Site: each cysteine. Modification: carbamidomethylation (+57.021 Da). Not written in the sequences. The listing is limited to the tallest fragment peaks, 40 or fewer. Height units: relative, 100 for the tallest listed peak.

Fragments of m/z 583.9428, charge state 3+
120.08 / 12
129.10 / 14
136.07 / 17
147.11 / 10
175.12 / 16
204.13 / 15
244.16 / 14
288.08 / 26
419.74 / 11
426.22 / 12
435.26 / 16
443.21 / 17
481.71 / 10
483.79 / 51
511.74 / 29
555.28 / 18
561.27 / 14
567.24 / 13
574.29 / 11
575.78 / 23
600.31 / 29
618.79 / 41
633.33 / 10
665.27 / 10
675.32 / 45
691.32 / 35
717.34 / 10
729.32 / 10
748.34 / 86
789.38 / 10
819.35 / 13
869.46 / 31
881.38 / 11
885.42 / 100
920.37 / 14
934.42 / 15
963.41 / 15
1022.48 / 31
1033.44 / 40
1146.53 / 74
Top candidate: DGDLLDVHHDMNALGK (0.99)
Chemical formula: C73H116N22O26S
Intensity explained: 37%
Explained peaks:
120.08 / 12 "unassigned"
129.10 / 14 "y(1)-H2O"
136.07 / 17 "unassigned"
147.11 / 10 "y(1)"
175.12 / 16 "unassigned"
204.13 / 15 "y(2)"
244.16 / 14 "unassigned"
288.08 / 26 "b(3)"
419.74 / 11 "unassigned"
426.22 / 12 "unassigned"
435.26 / 16 "unassigned"
443.21 / 17 "y(8)^2"
481.71 / 10 "unassigned"
483.79 / 51 "unassigned"
511.74 / 29 "y(9)^2"
555.28 / 18 "unassigned"
561.27 / 14 "y(10)^2"
567.24 / 13 "unassigned"
574.29 / 11 "unassigned"
575.78 / 23 "unassigned"
600.31 / 29 "unassigned"
618.79 / 41 "y(11)^2"
633.33 / 10 "y(6)"
665.27 / 10 "unassigned"
675.32 / 45 "y(12)^2"
691.32 / 35 "unassigned"
717.34 / 10 "unassigned"
729.32 / 10 "unassigned"
748.34 / 86 "unassigned"
789.38 / 10 "y(14)^2"
819.35 / 13 "unassigned"
869.46 / 31 "unassigned"
881.38 / 11 "unassigned"
885.42 / 100 "y(8)"
920.37 / 14 "unassigned"
934.42 / 15 "unassigned"
963.41 / 15 "unassigned"
1022.48 / 31 "y(9)"
1033.44 / 40 "unassigned"
1146.53 / 74 "unassigned"

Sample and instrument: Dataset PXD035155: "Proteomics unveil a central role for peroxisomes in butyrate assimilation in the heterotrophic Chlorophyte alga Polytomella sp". Organism: Polytomella sp. SAG 198.80. Experimental condition: strain: SAG 198.80; material: cells; medium: HAP medium with acetate (1 gC/L); time: exponential growth phase. The digesting enzyme was trypsin. Instrument: Q Exactive HF.